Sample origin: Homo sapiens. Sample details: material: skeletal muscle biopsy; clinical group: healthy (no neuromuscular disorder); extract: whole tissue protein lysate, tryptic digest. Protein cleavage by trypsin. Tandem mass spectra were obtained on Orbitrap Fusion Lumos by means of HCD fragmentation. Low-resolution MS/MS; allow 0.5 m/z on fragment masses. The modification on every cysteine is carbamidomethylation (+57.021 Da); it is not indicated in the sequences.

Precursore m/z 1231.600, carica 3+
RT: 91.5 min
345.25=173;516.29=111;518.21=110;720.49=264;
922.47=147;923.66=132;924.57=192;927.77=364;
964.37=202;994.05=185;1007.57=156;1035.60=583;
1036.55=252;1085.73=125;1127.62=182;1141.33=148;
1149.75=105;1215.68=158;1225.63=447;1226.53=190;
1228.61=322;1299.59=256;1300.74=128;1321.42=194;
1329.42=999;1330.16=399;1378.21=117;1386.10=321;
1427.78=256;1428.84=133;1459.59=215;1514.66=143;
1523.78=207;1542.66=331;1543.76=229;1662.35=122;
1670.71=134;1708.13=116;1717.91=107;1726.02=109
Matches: {"KIEFEQFLPMMQAISNN[Deamidated]KDQATYEDFVEGLR": 0.40, "KIEFEQFLPMMQAISN[Deamidated]NKDQATYEDFVEGLR": 0.25, "KIEFEQFLPMMQAISNNKDQ[Deamidated]ATYEDFVEGLR": 0.10, "KIEFEQFLPMMQ[Deamidated]AISNNKDQATYEDFVEGLR": 0.10}
Species: Homo sapiens | Measured neutral mass: 3691.778 Da
What each peak is (first sequence):
y_3 345.25
y_6 720.49
y_8 964.37
y_9 1127.62
y_10 1228.61
y_11 1299.59
y_12 1427.78
y_13 1542.66
y_14 1670.71
y_17 2+ 994.05
y_21 2+ 1215.68
y_23 2+ 1329.42
y_24 2+ 1386.10
y_24 3+ 924.57
y_25 2+ 1459.59
y_26 2+ 1523.78
b_7 922.47
b_8 1035.60
y_20-H2O 2+ 1141.33
y_26-H2O 2+ 1514.66
a_8 1007.57
b_4 or b_8 2+ 518.21
p-H2O 3+ 1225.63
b_8 isotope 1036.55
y_11 isotope 1300.74
y_12 isotope 1428.84
y_13 isotope 1543.76